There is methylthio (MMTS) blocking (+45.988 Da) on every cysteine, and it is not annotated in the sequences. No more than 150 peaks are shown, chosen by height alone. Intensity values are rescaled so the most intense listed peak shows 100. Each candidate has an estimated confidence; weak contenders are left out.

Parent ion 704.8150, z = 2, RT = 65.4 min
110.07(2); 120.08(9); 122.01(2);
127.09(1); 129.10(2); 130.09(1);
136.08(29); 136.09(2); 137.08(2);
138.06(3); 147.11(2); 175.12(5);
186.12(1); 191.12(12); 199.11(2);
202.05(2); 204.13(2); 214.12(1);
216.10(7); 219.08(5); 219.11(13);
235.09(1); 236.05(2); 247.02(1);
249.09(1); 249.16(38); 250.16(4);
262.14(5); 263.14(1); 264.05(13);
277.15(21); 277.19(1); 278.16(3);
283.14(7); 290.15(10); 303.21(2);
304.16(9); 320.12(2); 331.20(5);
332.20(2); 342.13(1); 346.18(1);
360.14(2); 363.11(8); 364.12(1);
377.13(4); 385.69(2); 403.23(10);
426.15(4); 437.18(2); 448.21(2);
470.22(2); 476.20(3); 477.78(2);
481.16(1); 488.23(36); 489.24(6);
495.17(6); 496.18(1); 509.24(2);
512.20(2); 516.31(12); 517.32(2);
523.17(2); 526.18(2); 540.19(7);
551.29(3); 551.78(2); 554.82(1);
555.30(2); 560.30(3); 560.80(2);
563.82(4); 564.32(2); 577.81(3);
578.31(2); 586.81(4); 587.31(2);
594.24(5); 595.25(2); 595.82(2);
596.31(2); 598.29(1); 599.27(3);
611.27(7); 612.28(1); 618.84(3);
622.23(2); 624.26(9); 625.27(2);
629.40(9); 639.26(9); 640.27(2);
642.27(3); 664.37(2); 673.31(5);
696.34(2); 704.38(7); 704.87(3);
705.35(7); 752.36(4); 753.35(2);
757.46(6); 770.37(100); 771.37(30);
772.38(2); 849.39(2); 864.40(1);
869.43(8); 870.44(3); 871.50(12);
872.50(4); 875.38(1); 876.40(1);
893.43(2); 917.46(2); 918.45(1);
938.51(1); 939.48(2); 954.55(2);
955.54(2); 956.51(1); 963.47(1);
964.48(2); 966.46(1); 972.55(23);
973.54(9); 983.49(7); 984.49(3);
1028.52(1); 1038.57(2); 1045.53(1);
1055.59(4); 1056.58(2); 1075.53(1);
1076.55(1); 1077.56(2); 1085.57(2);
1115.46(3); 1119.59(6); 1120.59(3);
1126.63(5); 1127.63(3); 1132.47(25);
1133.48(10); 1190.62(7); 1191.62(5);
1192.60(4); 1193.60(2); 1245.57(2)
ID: YLCNVPGQPEDK (0.99)
Modified residues: only the fixed ones
Formula: C60H93N15O20S2
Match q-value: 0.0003
From protein: Long-chain fatty acid transport protein 5 (Slc27a5, Q9ES38)
Order not shown by the fragments: G7-Q8, P9-E10
Identified fragments: 147.11: y1+ +K, 262.14: y2+ +D, 488.23: y4+ +PE, 673.31: y6+ +GQ, 770.37: y7+ +P, 385.69: y7++, 869.43: y8+ +V, 1132.47: y10+ +CN, 1245.57: y11+ +L, 277.15: b2+ +YL, 426.15: b3+ +C, 540.19: b4+ +N, 639.26: b5+ +V, 129.10: y1-H2O+, 130.09: y1-NH3+, 470.22: y4-H2O+, 599.27: y5-NH3+, 752.36: y7-H2O+, 753.35: y7-NH3+, 1115.46: y10-NH3+, 622.23: b5-NH3+, 249.16: a2+, 512.20: a4+, 611.27: a5+, 186.12: int NV-CO, 214.12: int NV, 236.05: int CN-CO, 264.05: int CN, 283.14: int PGQ, 342.13: int PED, 363.11: int CNV, 377.13: int LCN, 476.20: int LCNV, 509.24: int PGQPE, 624.26: int PGQPED, 136.08: immonium Y, 137.08: immonium Y isotope, 250.16: a2+ isotope, 278.16: b2+ isotope, 364.12: int CNV isotope, 489.24: y4+ isotope, 612.28: a5+ isotope, 625.27: int PGQPED isotope, 640.27: b5+ isotope, 771.37: y7+ isotope, 772.38: y7+ 2nd isotope, 870.44: y8+ isotope, 1133.48: y10+ isotope
Likely also present: AFAM[Oxidation]TNQILVER/2 at m/z 704.87, with 175.12: y1+, 219.11: b2+, 290.15: b3+, 304.16: y2+, 403.23: y3+, 437.18: b4+, 516.31: y4+, 629.40: y5+, 757.46: y6+, 871.50: y7+, 972.55: y8+, 1119.59: y9+, 1190.62: y10+

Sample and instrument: The origin of the sample is Rattus norvegicus. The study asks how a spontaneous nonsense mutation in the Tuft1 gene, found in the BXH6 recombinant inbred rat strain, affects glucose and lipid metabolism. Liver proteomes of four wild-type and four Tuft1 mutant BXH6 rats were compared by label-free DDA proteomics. Digest: trypsin. Mass spectrometer Orbitrap Exploris 480, fragmentation HCD.